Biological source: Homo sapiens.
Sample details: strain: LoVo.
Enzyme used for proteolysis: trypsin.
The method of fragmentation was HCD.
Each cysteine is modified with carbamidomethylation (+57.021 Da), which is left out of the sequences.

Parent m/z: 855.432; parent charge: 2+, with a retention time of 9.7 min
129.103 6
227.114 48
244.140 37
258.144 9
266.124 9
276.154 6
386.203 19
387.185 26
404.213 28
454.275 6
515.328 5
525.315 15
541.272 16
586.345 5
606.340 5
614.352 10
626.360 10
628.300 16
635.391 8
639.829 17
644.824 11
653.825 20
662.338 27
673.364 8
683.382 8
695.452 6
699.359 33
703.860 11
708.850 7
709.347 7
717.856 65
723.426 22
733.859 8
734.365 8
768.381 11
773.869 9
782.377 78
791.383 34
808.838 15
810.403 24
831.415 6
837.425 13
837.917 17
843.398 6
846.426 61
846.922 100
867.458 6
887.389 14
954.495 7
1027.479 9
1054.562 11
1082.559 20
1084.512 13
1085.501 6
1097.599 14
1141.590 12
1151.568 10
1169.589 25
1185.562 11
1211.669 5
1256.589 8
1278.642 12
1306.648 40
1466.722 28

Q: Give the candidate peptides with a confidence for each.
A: SRPLATGPSSQSHQEK
Posterior probability: 0.99

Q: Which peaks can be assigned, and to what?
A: 129.103: y1-H2O, 227.114: b2-NH3, 244.140: b2, 258.144: y2-H2O, 266.124: HQ internal, 276.154: y2, 386.203: y3-H2O, 387.185: y3-NH3, 404.213: y3, 454.275: b4, 525.315: b5, 541.272: y4, 626.360: b6, 628.300: y5, 644.824: b13-H2O++, 653.825: b13++, 683.382: b7, 708.850: b14-H2O++, 709.347: b14-NH3++, 717.856: b14++, 733.859: y14++, 734.365: y14++ isotope, 773.869: b15-NH3++, 782.377: b15++, 843.398: y7, 846.426: precursor-H2O++, 846.922: precursor-NH3++, 867.458: b9, 954.495: b10, 1027.479: y9, 1054.562: a11, 1082.559: b11, 1084.512: y10, 1141.590: a12, 1151.568: b12-H2O, 1169.589: b12, 1185.562: y11, 1256.589: y12, 1306.648: b13, 1466.722: y14

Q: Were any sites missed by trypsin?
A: Count: 0.

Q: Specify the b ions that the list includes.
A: b2, b4, b5, b6, b7, b9, b10, b11, b12, b13, b14 and b15.